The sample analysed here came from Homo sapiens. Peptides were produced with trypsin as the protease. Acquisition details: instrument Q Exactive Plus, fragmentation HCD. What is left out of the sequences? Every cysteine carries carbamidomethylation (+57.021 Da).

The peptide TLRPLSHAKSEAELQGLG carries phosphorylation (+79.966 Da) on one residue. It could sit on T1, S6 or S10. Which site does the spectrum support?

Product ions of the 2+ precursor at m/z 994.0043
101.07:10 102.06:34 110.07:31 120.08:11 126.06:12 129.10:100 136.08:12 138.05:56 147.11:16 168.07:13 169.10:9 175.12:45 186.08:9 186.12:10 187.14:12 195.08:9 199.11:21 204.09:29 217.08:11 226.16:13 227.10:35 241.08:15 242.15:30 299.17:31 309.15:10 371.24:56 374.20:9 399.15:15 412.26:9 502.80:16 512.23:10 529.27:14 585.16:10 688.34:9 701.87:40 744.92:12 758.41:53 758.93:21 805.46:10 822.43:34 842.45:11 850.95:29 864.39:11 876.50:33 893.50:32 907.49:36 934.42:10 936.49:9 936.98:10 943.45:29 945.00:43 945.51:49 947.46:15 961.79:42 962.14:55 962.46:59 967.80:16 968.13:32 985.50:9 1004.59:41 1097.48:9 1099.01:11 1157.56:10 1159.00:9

It is on S10, making the peptide TLRPLSHAKS(+79.97)EAELQGLG. Agreement with b9++ at 502.80, b8 at 876.50 and b9 at 1004.59 is found for S10 but not for S6. Ion(s) b3 at 371.24, b8 at 876.50 and b9 at 1004.59: match for S10, no match for T1.

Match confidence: near certain
Identified fragments: 371.24 b3 | 758.41 b14-H3PO4++ | 945.00 parent-H3PO4++ | 1004.59 b9 | 701.87 b13-H3PO4++ | 907.49 b17-H3PO4++ | 102.06 imm(E) | 822.43 b15-H3PO4++ | 876.50 b8 | 299.17 int. LQG | 110.07 imm(H) | 850.95 b16-H3PO4++ | 502.80 b9++ | 187.14 a2 | 805.46 b7 | 101.07 imm(Q) | 985.50 parent-NH3++ | 412.26 int. LQGL | 374.20 y4